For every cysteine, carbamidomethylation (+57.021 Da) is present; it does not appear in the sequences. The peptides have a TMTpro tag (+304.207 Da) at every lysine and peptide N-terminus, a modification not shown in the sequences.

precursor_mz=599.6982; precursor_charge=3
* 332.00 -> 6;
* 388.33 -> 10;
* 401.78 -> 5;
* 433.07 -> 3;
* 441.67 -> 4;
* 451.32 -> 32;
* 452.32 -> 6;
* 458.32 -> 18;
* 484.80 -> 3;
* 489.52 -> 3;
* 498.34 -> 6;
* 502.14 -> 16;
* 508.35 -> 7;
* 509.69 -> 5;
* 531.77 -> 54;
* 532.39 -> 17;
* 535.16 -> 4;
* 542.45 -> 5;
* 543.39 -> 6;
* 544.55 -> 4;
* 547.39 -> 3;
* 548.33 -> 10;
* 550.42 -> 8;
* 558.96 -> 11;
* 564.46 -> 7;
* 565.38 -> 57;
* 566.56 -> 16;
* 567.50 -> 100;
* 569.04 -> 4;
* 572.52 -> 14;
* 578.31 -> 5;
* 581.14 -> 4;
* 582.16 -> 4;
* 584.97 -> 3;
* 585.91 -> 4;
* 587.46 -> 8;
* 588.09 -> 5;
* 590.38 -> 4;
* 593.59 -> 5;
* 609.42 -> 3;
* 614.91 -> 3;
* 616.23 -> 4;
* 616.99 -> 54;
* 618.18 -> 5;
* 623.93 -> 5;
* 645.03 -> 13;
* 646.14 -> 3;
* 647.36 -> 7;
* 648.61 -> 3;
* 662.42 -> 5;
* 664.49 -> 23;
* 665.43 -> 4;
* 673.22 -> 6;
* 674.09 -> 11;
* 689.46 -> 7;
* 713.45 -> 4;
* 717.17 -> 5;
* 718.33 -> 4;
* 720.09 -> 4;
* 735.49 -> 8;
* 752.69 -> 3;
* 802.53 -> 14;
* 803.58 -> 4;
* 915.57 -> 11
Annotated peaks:
y1 451.32
y1 isotope 452.32
b6++ 458.32
y6++ 498.34
b7++ 531.77
y2-H2O 547.39
y2-NH3 548.33
y2 565.38
y2 isotope 566.56
b8++ 567.50
b9++ 616.99
y3 664.49
y3 isotope 665.43
b10++ 674.09
y4 735.49
b5 802.53
b5 isotope 803.58
b6 915.57
Matches:
- DVVAIIM[Oxidation]AVNK 99%
Modifications: oxidation on M7
Calculated monoisotopic mass: 1796.0727 Da
Mass error: +0.0 ppm
Matched intensity: 61%
Bond coverage: 6 of 10
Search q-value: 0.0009
Observed mass: 1796.073 Da

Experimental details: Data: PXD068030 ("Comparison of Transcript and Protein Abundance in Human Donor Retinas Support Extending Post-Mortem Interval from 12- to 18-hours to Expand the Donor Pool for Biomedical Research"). Sample organism: Homo sapiens. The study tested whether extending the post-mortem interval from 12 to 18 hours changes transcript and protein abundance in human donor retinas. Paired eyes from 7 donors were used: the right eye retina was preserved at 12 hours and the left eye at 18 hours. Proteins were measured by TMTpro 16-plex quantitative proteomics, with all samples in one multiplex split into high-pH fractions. Conditions of this sample: material: retina (macular punch inferior to fovea); mixed in multiplex: post-mortem interval 12 h and 18 h, 7 donors; fraction: high pH fraction 33% acetonitrile. The peptides result from digestion with trypsin. Which instrument and fragmentation? Orbitrap Eclipse and CID. Fragment masses are of low resolution, good to about 0.5 m/z.